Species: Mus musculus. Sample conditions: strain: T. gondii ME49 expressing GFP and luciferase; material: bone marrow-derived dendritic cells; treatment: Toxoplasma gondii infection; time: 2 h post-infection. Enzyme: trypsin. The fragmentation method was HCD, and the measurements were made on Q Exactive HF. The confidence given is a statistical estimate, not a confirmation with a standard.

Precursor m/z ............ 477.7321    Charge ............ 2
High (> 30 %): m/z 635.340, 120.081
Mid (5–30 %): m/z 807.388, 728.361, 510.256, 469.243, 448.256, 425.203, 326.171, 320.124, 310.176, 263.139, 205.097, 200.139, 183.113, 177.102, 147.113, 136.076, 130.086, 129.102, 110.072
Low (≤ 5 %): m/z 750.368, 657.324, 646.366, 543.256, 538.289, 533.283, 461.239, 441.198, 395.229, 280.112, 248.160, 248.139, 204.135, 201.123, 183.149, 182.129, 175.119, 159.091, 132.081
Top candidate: FGDPLDYK
Assignment confidence: 0.99
Modifications: none | Formula: C45H63N9O14 | Calculated monoisotopic mass: 953.4494 Da | Bonds covered: 7 of 7 | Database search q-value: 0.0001 | Observed mass: 953.450 Da | Order not shown by the fragments: none
Marked peaks:
120.08 → Imm-F
129.10 → y1-18
130.09 → y1-17
136.08 → Imm-Y
147.11 → y1
177.10 → a2
205.10 → b2
310.18 → y2
320.12 → b3
326.17 → DPL internal
425.20 → y3
441.20 → DPLD internal
538.29 → y4
635.34 → y5
750.37 → y6
807.39 → y7
Probable co-eluting peptide: QVAFDFTK (2+), giving y2 248.16, y3 395.23, y4 510.26, y5 657.32, y6 728.36